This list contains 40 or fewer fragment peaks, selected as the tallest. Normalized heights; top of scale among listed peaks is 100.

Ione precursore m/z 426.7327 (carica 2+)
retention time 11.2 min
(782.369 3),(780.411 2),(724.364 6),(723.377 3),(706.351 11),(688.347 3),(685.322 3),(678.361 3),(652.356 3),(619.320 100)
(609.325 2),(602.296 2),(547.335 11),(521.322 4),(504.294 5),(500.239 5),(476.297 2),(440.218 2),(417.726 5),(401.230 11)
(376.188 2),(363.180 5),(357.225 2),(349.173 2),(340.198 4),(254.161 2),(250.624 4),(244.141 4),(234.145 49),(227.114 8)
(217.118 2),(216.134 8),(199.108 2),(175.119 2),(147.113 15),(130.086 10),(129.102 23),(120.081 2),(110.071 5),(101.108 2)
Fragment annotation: 619.32 (b5) | 234.15 (y2) | 129.10 (y1-H2O) | 147.11 (y1) | 706.35 (b6) | 130.09 (y1-NH3) | 216.13 (y2-H2O) | 227.11 (b2-NH3) | 504.29 (b4) | 417.73 (parent-H2O++) | 340.20 (b3-NH3) | 244.14 (b2) | 688.35 (b6-H2O) | 678.36 (a6) | 602.30 (b5-NH3) | 476.30 (a4) | 609.33 (y5) | 120.08 (imm F) | 101.11 (imm K) | 217.12 (y2-NH3) | 357.23 (b3) | 376.19 (int(LFD)) | 349.17 (y3)
Assignment: SRLFDSK (confidence 0.99)
From protein: Uncharacterized protein (Amuc_0126, B2ULS6) | Organism: Akkermansia muciniphila | Neutral mass: 851.451 Da | Order taken from the database: S1-R2
Likely interfering peptide: RPFPPGQHGMR/3 at m/z 427.22, with 175.12 (y1) | 254.16 (b2) | 363.18 (y3) | 401.23 (b3) | 500.24 (y4) | 652.36 (b6) | 685.32 (y6) | 780.41 (b7) | 782.37 (y7)

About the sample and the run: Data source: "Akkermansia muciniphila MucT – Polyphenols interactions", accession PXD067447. The sample material stems from Akkermansia muciniphila ATCC BAA-835. Conditions of this sample: strain: MucT (ATCC BAA-835); material: cells; medium: basal medium; treatment: vehicle control; time: 21 h. The proteins were cleaved with trypsin. Setup: Orbitrap Exploris 480, HCD.